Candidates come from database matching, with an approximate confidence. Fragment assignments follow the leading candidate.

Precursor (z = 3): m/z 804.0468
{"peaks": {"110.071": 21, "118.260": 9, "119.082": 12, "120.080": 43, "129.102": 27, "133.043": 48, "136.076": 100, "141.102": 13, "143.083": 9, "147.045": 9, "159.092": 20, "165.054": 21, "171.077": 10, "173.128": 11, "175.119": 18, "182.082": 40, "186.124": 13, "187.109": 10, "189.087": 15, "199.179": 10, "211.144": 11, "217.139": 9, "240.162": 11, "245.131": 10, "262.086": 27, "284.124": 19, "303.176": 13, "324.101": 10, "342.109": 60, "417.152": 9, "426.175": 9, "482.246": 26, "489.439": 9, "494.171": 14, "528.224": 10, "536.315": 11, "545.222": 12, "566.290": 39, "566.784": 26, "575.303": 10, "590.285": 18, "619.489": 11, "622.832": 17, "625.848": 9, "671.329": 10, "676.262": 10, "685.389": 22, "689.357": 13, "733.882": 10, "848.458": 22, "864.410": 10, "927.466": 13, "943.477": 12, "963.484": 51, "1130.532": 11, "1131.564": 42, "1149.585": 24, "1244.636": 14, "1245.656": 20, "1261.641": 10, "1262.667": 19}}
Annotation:
y1 +Y 182.082
y2 +C[Carbamidomethyl] 342.109
b2 +ST 189.087
b7 685.389
b8 +Y 848.458
b9 +N[Deamidated] 963.484
b9++ 482.246
b11 +VS 1149.585
b11++ 575.303
b12 +L 1262.667
y2-H2O 324.101
b2-H2O 171.077
b11-H2O 1131.564
b11-H2O++ 566.290
b11-NH3++ 566.784
b12-NH3 1245.656
b12-H2O++ 622.832
internal GK 186.124
internal VS 187.109
internal IM-CO 217.139
internal IM 245.131
internal TC[Carbamidomethyl] 262.086
internal PTLYN[Deamidated] 590.285
internal PTLYN[Deamidated]V 689.357
imm(C(cam)) 133.043
imm(Y) 136.076
Call: STGKPTLYN[Deamidated]VSLIMSDTASTC[Carbamidomethyl]Y - good, 90%
Mods: deamidation on N9 and carbamidomethylation on C21; Error: +4.4 ppm; Bond coverage: 8 of 21; Neutral mass: 2409.119 Da; Order taken from the database: S1-T2, G3-L7, V10-S11, I13-T20

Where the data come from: The sample is from Homo sapiens. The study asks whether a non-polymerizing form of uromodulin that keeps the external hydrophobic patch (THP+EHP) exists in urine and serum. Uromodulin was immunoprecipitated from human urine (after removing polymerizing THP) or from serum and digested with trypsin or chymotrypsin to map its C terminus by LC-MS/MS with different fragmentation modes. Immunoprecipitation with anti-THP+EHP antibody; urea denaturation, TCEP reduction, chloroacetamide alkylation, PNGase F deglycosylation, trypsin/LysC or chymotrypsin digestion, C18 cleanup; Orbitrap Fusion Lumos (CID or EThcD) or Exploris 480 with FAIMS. Sample conditions: material: urine; method: Orbitrap Exploris 480, FAIMS 3 compensation voltages, 180 min gradient. Enzymatic digestion was performed using trypsin. Precursor fragmentation: HCD.